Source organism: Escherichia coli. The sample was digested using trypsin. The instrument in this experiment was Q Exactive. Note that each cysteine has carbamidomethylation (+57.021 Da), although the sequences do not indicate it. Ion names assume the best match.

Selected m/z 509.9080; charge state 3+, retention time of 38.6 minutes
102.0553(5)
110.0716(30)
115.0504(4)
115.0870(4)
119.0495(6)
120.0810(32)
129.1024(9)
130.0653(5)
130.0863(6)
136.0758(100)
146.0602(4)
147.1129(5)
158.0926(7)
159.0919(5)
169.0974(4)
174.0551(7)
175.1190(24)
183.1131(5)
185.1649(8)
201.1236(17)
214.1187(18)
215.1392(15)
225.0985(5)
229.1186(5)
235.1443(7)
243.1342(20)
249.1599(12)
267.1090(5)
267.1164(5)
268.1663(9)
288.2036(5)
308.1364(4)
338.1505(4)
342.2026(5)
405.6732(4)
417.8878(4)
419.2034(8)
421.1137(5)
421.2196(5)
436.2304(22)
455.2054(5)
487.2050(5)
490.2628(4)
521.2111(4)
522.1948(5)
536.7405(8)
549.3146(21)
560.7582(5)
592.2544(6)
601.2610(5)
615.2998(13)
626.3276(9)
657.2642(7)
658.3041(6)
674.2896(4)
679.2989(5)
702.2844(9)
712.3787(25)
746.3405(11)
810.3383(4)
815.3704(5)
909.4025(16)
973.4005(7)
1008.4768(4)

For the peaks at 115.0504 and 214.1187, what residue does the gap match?
Here the gap is 99.0683, a match for valine (V) with its residue mass of 99.0684.

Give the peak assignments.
{"175.1190": "y1 +R", "679.2989": "y5", "810.3383": "y6 +M", "405.6732": "y6^2", "973.4005": "y7 +Y", "487.2050": "y7^2", "536.7405": "y8^2 +V", "601.2610": "y9^2 +E", "115.0504": "b2 +GG", "214.1187": "b3 +V", "158.0926": "y1-17", "421.2196": "y3-64", "615.2998": "y5-64", "746.3405": "y6-64", "909.4025": "y7-64", "455.2054": "y7-64^2", "1008.4768": "y8-64", "592.2544": "y9-18^2", "342.2026": "int. VLE", "102.0553": "immonium E", "110.0716": "immonium H", "136.0758": "immonium Y"}

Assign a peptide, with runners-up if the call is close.
GGVLEVYMGHYM(+15.99)R
Posterior probability: 95%
Alternative assignments: -

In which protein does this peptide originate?
Glucose-1-phosphatase (agp, P19926), residues 75 to 87.

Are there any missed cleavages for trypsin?
None were missed.

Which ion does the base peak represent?
m/z 136.0758 = immonium Y; the immonium ion of tyrosine.

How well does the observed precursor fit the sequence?
Calculated m/z 509.9076 implies an error of +0.8 ppm.